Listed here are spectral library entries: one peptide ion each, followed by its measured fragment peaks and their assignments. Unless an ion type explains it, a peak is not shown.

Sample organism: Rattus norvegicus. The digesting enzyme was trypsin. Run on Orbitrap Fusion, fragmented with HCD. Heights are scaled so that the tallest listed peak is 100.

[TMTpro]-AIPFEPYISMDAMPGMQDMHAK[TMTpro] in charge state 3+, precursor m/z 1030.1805
120.08 ... 7 <imm(F)>
136.08 ... 11 <imm(Y)>
155.08 ... 4 <int(PG)>
201.12 ... 5 <int(IS)>
217.13 ... 7 <int(PF-CO)>
219.08 ... 5 <int(SM)>
233.13 ... 31 <int(PY-CO)>
245.13 ... 7 <int(PF)>
247.07 ... 4 <int(MD)>
261.12 ... 25 <int(PY)>
305.21 ... 20 <tag ion>
316.10 ... 4 <int(SMD-H2O)>
334.11 ... 7 <int(SMD)>
348.26 ... 17 <a(1)>
374.17 ... 15 <int(PFE)>
374.21 ... 9 <int(PYI)>
376.25 ... 77 <b(1)>
451.32 ... 42 <y(1)>
461.24 ... 5 <int(PYIS)>
461.34 ... 13 <a(2)>
489.34 ... 100 <b(2)>
522.36 ... 32 <y(2)>
529.21 ... 4 <int(PGMQD)>
659.42 ... 13 <y(3)>
659.83 ... 7 <y(9) 2+>
733.46 ... 15 <b(4)>
790.46 ... 12 <y(4)>
862.50 ... 70 <b(5)>
905.48 ... 4 <y(5)>
1122.62 ... 9 <b(7)>
1318.66 ... 18 <y(9)>
Probability correct: 0.99

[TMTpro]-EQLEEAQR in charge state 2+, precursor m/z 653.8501
158.09 ... 28 <y(1)-NH3>
175.12 ... 100 <y(1)>
286.15 ... 16 <y(2)-NH3>
303.18 ... 9 <y(2)>
305.21 ... 26 <tag ion>
357.19 ... 13 <y(3)-NH3>
371.19 ... 9 <int(QLE)>
374.21 ... 73 <y(3)>
406.26 ... 21 <a(1)>
434.26 ... 44 <b(1)>
503.26 ... 52 <y(4)>
534.32 ... 11 <a(2)>
562.32 ... 57 <b(2)>
647.41 ... 12 <a(3)>
675.40 ... 24 <b(3)>
745.38 ... 9 <y(6)>
804.44 ... 28 <b(4)>
855.43 ... 12 <y(7)-H2O>
856.42 ... 10 <y(7)-NH3>
873.44 ... 33 <y(7)>
933.48 ... 28 <b(5)>
Probability correct: 0.99